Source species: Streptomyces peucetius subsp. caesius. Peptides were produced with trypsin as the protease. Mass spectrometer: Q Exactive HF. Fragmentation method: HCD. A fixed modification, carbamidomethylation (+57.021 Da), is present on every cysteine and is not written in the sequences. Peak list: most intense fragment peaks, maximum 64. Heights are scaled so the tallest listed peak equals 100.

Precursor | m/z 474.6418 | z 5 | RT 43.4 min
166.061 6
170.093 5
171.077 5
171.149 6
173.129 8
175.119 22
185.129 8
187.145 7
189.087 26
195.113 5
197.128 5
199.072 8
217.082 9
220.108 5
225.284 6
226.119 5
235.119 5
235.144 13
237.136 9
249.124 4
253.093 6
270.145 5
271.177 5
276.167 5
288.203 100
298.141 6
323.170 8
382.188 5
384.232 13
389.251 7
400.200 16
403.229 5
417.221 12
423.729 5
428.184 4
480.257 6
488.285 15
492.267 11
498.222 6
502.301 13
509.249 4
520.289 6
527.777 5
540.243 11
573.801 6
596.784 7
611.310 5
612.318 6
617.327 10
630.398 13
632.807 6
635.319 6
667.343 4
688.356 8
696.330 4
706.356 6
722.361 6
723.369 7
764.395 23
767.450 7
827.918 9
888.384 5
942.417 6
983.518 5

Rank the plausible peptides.
DTVYVHPPQWYTDHKVDLR (confident)

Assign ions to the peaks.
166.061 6 n/a
170.093 5 n/a
171.077 5 n/a
171.149 6 n/a
173.129 8 n/a
175.119 22 y1
185.129 8 n/a
187.145 7 n/a
189.087 26 a2
195.113 5 internal PP
197.128 5 n/a
199.072 8 b2-H2O
217.082 9 b2
220.108 5 n/a
225.284 6 n/a
226.119 5 internal PQ
235.119 5 internal HP
235.144 13 n/a
237.136 9 internal VH
249.124 4 n/a
253.093 6 internal DH
270.145 5 n/a
271.177 5 y2-NH3
276.167 5 n/a
288.203 100 y2
298.141 6 b3-H2O
323.170 8 internal PPQ
382.188 5 n/a
384.232 13 y6^2
389.251 7 n/a
400.200 16 internal YVH
403.229 5 y3
417.221 12 n/a
423.729 5 n/a
428.184 4 n/a
480.257 6 internal DHKV
488.285 15 n/a
492.267 11 y8^2
498.222 6 n/a
502.301 13 y4
509.249 4 internal PPQW
520.289 6 n/a
527.777 5 n/a
540.243 11 n/a
573.801 6 y9^2
596.784 7 n/a
611.310 5 n/a
612.318 6 n/a
617.327 10 n/a
630.398 13 y5
632.807 6 n/a
635.319 6 n/a
667.343 4 n/a
688.356 8 n/a
696.330 4 n/a
706.356 6 n/a
722.361 6 y11-NH3^2
723.369 7 n/a
764.395 23 n/a
767.450 7 y6
827.918 9 y13^2
888.384 5 n/a
942.417 6 n/a
983.518 5 y8